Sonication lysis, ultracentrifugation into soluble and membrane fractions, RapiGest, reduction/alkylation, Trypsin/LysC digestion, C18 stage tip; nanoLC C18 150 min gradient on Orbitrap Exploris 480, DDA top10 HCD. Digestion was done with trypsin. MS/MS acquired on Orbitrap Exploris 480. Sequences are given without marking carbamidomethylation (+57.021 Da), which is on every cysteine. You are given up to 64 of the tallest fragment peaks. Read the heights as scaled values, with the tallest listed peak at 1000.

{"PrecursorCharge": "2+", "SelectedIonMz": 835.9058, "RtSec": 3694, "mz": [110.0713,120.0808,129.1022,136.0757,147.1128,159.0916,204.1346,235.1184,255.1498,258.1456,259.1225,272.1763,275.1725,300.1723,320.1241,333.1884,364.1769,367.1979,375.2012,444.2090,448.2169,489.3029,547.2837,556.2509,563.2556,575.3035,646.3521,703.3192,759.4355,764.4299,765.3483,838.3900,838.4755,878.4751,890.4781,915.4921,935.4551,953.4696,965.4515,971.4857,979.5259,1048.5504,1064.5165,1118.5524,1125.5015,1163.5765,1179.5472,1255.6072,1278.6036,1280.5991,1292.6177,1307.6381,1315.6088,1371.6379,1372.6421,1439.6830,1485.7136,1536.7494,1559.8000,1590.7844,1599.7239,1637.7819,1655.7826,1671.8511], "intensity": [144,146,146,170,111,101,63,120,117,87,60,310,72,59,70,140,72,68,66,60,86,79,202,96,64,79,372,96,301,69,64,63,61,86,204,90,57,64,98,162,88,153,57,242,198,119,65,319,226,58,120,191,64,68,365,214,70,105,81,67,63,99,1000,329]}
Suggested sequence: WLGGMM[Oxidation]TNFQTIQK [tentative]; else WLGGM[Oxidation]MTNFQTIQK [tentative]
These differ only in where the modification sits.
Precursor neutral mass: 1669.797 Da
Peak identities, assuming the first: 147.1128 (y1), 275.1725 (y2), 489.3029 (y4), 764.4299 (y6), 878.4751 (y7), 979.5259 (y8), 1371.6379 (y12), 300.1723 (b2), 129.1022 (y1-H2O), 258.1456 (y2-NH3), 1307.6381 (y12-CH4SO), 272.1763 (a2), 120.0808 (Imm-F), 159.0916 (Imm-W)
Probably co-isolated: EGKEPGQGVAYLDDGTMIVVDTGR, charge 3, m/z 836.41; its peaks: 333.1884 (y3), 444.2090 (b4), 448.2169 (y4), 547.2837 (y5), 646.3521 (y6), 759.4355 (y7), 890.4781 (y8), 953.4696 (b10), 1048.5504 (y10), 1163.5765 (y11), 1278.6036 (y12)